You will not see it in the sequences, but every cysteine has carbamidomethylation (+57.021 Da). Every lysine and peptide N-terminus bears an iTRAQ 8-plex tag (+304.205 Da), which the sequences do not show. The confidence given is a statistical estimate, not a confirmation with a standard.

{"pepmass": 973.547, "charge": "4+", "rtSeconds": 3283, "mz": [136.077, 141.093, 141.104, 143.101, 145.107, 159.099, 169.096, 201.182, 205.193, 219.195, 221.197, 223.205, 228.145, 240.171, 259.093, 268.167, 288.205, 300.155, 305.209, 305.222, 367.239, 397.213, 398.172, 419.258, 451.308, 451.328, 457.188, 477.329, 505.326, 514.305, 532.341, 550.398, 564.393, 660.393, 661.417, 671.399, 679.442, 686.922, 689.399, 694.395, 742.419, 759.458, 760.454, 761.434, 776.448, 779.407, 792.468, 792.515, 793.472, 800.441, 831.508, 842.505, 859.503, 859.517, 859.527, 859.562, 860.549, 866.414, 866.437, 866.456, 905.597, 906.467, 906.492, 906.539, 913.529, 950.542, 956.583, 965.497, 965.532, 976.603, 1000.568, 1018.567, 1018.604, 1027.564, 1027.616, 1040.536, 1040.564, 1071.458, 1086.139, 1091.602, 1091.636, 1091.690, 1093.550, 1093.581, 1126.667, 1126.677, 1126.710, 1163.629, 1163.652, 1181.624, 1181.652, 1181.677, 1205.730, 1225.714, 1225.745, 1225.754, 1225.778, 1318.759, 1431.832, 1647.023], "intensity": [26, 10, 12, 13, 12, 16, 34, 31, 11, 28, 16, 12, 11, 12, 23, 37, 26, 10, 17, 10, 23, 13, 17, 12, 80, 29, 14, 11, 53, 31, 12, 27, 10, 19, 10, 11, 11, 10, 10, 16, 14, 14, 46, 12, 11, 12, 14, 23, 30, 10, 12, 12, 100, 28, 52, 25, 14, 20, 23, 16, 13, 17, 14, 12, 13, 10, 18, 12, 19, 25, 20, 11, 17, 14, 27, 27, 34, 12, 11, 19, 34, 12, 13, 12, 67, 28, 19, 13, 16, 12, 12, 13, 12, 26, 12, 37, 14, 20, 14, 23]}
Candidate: TVPSAVPAVVFLSGGQSEEEATLNLNAINQVK, probability 90%
Modifications: only the fixed ones
Calculated mass: 3890.1251 Da
Cleavages seen: 9 of 31
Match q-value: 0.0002
Measured neutral mass: 3890.159 Da
Peaks accounted for:
505.326  b2
760.454  b5
793.472  y12-NH3 2+
859.517  b6
1126.677  b9
1027.616  b8
550.398  y2
976.603  y6
956.583  b7
1225.745  b10
671.399  b4-H2O
477.329  a2
661.417  y3-NH3
Further peaks fit a co-eluting peptide: NLQVTASYPDGQSYQVSYNVDLR (3+), giving y2 288.205, b2 532.341, b3 660.393, y6 779.407, y7 866.437, b8 1181.652

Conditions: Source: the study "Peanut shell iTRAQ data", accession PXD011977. Sample source (organism): Arachis hypogaea. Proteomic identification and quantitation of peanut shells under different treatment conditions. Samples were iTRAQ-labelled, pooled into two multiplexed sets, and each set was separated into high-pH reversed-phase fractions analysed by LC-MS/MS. Sample conditions: run type: fraction series; material: shell; extract: high-pH reversed-phase peptide fraction; itraq channels: mixed treatment conditions. Enzyme used for proteolysis: trypsin. Mass spectrometer: TripleTOF 5600.